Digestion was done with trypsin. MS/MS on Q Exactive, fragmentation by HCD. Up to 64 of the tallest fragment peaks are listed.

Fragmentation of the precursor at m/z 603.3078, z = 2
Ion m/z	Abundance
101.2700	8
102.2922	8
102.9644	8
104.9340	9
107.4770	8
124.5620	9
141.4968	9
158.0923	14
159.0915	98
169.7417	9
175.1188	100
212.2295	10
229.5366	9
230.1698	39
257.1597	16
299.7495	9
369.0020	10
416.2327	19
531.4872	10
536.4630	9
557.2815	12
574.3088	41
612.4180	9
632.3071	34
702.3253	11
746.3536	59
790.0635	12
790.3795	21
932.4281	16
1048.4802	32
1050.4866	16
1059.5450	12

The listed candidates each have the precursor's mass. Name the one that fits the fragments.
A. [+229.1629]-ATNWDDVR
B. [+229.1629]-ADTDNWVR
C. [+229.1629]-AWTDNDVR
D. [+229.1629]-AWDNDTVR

Answer: B, [+229.1629]-ADTDNWVR. b and y ion matches: 2 for A, 7 for B, 2 for C and 2 for D.

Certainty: 0.95
Labelled peaks: 158.0923 = y1-NH3, 159.0915 = imm W, 175.1188 = y1, 230.1698 = cleaved tag, 257.1597 = y2-NH3, 416.2327 = b2, 557.2815 = y4-NH3, 574.3088 = y4, 632.3071 = b4, 746.3536 = b5, 790.3795 = y6, 932.4281 = b6